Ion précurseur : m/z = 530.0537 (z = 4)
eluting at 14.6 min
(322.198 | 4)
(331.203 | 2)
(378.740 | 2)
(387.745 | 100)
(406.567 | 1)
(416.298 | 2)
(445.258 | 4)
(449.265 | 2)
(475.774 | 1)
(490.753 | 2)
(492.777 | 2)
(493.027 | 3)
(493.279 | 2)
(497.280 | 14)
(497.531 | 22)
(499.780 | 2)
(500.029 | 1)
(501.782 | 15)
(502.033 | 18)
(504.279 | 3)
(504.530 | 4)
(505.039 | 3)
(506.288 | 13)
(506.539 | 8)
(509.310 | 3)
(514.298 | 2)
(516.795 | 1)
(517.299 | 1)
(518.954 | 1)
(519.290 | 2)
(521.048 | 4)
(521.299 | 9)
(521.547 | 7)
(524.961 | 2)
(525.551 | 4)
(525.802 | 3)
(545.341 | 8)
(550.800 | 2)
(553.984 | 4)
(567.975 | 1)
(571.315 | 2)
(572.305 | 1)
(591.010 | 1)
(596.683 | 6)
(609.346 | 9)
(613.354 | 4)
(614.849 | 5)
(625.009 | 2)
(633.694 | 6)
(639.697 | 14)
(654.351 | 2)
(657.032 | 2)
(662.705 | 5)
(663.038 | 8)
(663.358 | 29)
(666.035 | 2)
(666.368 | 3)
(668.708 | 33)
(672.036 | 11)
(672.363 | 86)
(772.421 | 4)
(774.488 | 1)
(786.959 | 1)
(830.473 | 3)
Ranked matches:
  ISEKSAGVKAEKDTKERKL (99%)
Share of listed intensity explained: 71%
Bond coverage: 13 of 18
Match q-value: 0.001
Taxon: Chlamydomonas reinhardtii
Precursor neutral mass: 2116.186 Da
Peptide ends: one end was not made by the enzyme
Residues the ladder does not order: A6-V8, A10-E11, T14-K15, R17-K18
Fragment matches: 387.745 is y6(2+), 672.363 is b13(2+), 668.708 is y18(3+), 663.358 is b13-18(2+), 502.033 is y18(4+) isotope, 501.782 is y18(4+), 639.697 is y17(3+), 609.346 is y10(2+), 663.038 is b18(3+) isotope, 545.341 is y4, 596.683 is y16(3+), 662.705 is b18(3+), 614.849 is b12(2+), 772.421 is b8, 445.258 is y7(2+), 553.984 is y15(3+), 525.551 is precursor-18(4+), 830.473 is y15(2+), 509.310 is y8(2+), 525.802 is precursor-17(4+), 449.265 is y11(3+), 378.740 is y6-18(2+), 416.298 is y3, 550.800 is b11(2+), 524.961 is b15(3+), 406.567 is y10(3+), 786.959 is y14(2+), 774.488 is y6, 567.975 is b16(3+)

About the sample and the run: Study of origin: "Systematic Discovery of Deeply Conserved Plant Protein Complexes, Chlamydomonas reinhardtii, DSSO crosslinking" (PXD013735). Sample organism: Chlamydomonas reinhardtii. Sample details: run type: fraction series; strain: UTEX 90; material: whole-cell native extract; treatment: DSSO crosslinking (0.5 mM, 1 hour); extract: size exclusion chromatography fraction of native extract; fraction: SEC fraction 14. Digestion was done with chymotrypsin. Precursors were fragmented using CID; instrument: Orbitrap Fusion Lumos.